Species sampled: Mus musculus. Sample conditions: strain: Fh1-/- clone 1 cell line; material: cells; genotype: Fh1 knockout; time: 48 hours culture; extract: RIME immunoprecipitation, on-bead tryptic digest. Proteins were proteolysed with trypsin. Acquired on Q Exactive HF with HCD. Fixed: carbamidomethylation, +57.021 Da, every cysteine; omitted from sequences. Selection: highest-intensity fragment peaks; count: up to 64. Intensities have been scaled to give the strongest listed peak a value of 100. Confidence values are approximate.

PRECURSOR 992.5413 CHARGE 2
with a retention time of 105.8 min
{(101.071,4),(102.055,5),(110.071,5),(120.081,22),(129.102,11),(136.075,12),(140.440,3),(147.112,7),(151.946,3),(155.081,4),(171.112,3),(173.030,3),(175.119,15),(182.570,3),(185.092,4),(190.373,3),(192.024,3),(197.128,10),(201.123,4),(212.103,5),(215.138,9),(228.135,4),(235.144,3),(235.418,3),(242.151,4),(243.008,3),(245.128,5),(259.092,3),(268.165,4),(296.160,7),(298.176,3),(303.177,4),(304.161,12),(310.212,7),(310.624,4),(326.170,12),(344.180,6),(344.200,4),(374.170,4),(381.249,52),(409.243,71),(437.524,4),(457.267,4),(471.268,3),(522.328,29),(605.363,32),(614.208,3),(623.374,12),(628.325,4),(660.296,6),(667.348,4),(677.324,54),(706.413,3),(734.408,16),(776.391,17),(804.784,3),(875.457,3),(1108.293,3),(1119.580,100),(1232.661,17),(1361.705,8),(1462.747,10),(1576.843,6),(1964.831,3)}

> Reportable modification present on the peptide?
Yes, the peptide has cyclisation to pyroglutamate on the N-terminus.

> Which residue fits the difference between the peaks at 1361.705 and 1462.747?
The gap comes to 101.042. The residue that fits is threonine (T), residue mass 101.048.

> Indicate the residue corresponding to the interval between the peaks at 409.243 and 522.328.
Taking the difference yields 113.085, in agreement with leucine or isoleucine (L/I), residue mass 113.084.

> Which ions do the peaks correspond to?
175.119	y1 +R
304.161	y2 +E
677.324	y5 +PFE
776.391	y6 +V
875.457	y7 +V
1119.580	y9 +PF
1232.661	y10 +L
1361.705	y11 +E
1462.747	y12 +T
296.160	b3 +(pyro)-QLA
409.243	b4 +I
522.328	b5 +L
623.374	b6 +T
660.296	y5-NH3
605.363	b6-H2O
734.408	b7-H2O
197.128	a2
268.165	a3
381.249	a4
215.138	internal LT
245.128	internal PF
259.092	internal EE
326.170	internal LTE-H2O
344.180	internal LTE
374.170	internal PFE
457.267	internal ILTE
101.071	Imm-Q
102.055	Imm-E
120.081	Imm-F

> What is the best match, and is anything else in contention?
(pyro)-QLAILTELPFVVPFEER
Estimated probability: 99%

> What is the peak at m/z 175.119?
The peak at m/z 175.119 is y1: the last residue (R), charge 1+.

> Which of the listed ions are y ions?
y1, y2, y5, y6, y7, y9, y10, y11 and y12.

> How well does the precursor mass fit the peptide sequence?
Computed m/z 992.5431, giving -1.8 ppm error.